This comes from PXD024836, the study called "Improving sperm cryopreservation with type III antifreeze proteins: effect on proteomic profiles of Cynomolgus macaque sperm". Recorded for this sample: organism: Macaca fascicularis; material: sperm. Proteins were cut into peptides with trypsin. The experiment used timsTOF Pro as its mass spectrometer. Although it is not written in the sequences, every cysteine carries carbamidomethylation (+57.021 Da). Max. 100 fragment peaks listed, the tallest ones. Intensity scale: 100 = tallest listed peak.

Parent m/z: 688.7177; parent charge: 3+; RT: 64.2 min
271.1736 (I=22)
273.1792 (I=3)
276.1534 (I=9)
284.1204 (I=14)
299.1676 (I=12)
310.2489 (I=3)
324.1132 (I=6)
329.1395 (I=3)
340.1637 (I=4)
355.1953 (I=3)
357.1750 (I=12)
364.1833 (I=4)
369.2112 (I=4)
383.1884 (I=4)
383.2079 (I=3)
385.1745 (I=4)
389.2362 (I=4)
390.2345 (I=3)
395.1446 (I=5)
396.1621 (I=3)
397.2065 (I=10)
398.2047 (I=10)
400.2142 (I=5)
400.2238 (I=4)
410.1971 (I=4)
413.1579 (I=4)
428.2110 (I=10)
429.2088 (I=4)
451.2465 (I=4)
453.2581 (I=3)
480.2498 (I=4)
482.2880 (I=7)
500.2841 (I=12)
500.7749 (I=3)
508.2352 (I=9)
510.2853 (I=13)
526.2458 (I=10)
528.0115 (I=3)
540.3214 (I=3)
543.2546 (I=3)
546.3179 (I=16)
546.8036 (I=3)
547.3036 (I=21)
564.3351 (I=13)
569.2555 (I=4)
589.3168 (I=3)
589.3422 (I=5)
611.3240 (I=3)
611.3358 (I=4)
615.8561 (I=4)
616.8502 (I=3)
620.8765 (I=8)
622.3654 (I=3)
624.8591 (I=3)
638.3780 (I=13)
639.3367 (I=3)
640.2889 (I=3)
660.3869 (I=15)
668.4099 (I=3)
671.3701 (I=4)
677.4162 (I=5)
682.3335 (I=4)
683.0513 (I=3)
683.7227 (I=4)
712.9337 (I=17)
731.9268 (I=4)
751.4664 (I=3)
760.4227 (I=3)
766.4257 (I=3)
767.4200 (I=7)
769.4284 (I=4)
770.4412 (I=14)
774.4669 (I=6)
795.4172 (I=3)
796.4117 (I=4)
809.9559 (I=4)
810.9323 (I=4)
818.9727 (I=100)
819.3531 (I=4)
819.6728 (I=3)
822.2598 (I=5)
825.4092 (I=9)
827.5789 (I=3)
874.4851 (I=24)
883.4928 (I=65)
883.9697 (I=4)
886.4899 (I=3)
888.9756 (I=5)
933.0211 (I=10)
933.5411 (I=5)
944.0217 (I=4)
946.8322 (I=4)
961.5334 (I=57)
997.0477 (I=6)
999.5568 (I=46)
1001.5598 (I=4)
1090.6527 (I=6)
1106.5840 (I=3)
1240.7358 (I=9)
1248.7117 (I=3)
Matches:
1) AAGVEPDAILKPELLSAIEK (prob. 99%)
Modifications: none
Elemental formula: C93H158N22O30
Mass error: -9.8 ppm
Matched intensity: 68%
Bonds covered: 15 of 19
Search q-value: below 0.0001
Fragment assignments:
a4: 271.1736
y2: 276.1534
internal PDA: 284.1204
b4: 299.1676
internal KPE: 355.1953
internal AGVE: 357.1750
internal GVEP: 383.1884
y3: 389.2362
internal PDAI: 397.2065
a5: 400.2142
b5-H2O: 410.1971
b5: 428.2110
y9(2+): 500.2841
internal PDAIL: 510.2853
y5: 547.3036
y10(2+): 564.3351
internal PELLSA: 611.3358
y11(2+): 620.8765
internal PDAILK: 638.3780
b7: 640.2889
y6: 660.3869
y12-H2O(2+): 668.4099
y12(2+): 677.4162
p-NH3(3+): 683.0513
y13(2+): 712.9337
y14(2+): 770.4412
y15-H2O(2+): 809.9559
y15(2+): 818.9727
y16-H2O(2+): 874.4851
y16(2+): 883.4928
b18-NH3(2+): 886.4899
y17(2+): 933.0211
y18(2+): 961.5334
y19(2+): 997.0477
y9: 999.5568
y11: 1240.7358